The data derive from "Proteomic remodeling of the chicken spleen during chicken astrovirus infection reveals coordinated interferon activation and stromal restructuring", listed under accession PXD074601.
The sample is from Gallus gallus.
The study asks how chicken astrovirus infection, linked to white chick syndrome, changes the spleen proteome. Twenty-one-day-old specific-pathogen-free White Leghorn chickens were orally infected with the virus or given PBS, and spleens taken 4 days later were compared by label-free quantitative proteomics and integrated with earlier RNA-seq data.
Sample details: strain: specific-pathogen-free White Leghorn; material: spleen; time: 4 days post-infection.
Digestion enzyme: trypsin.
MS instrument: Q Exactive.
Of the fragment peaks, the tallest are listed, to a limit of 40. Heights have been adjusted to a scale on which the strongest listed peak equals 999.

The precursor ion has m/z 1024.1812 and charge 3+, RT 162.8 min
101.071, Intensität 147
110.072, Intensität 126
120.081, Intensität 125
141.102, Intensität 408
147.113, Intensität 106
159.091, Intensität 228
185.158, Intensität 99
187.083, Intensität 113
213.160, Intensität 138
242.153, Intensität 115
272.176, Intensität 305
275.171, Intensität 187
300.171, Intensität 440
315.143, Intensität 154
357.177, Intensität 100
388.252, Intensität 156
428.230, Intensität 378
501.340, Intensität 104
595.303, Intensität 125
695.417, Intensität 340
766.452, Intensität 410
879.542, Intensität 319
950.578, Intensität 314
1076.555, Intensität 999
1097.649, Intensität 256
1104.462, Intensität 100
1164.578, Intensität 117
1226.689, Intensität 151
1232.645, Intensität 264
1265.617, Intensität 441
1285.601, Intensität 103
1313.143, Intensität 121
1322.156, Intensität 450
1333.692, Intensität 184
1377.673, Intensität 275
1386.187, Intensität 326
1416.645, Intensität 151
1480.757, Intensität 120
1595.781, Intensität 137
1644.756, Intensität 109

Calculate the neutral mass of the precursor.
Taking the proton mass 1.00728 off the m/z and then multiplying by 3 gives 3069.522 Da.

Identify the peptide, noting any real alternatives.
IWQLSDVDRDGMLDAEEFALAGHLIGAK
Reliability: 0.99

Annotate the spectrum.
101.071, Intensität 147 Imm-Q
110.072, Intensität 126 Imm-H
120.081, Intensität 125 Imm-F
141.102, Intensität 408 ?
147.113, Intensität 106 y1
159.091, Intensität 228 Imm-W
185.158, Intensität 99 ?
187.083, Intensität 113 ?
213.160, Intensität 138 ?
242.153, Intensität 115 ?
272.176, Intensität 305 a2
275.171, Intensität 187 y3
300.171, Intensität 440 b2
315.143, Intensität 154 internal-WQ
357.177, Intensität 100 ?
388.252, Intensität 156 y4
428.230, Intensität 378 b3
501.340, Intensität 104 y5
595.303, Intensität 125 ?
695.417, Intensität 340 y7
766.452, Intensität 410 y8
879.542, Intensität 319 y9
950.578, Intensität 314 y10
1076.555, Intensität 999 ?
1097.649, Intensität 256 y11
1104.462, Intensität 100 ?
1164.578, Intensität 117 y22²⁺
1226.689, Intensität 151 y12
1232.645, Intensität 264 ?
1265.617, Intensität 441 y24²⁺
1285.601, Intensität 103 ?
1313.143, Intensität 121 y25-H2O²⁺
1322.156, Intensität 450 y25²⁺
1333.692, Intensität 184 ?
1377.673, Intensität 275 y26-NH3²⁺
1386.187, Intensität 326 y26²⁺
1416.645, Intensität 151 b12
1480.757, Intensität 120 ?
1595.781, Intensität 137 ?
1644.756, Intensität 109 b14
Probably co-isolated: VILQDFTGVPAVVDFAAMR [z=2] - 213.160 [b2]; 595.303 [y5]; 1076.555 [y10]; 1232.645 [y12]; 1333.692 [y13]; 1480.757 [y14]; 1595.781 [y15]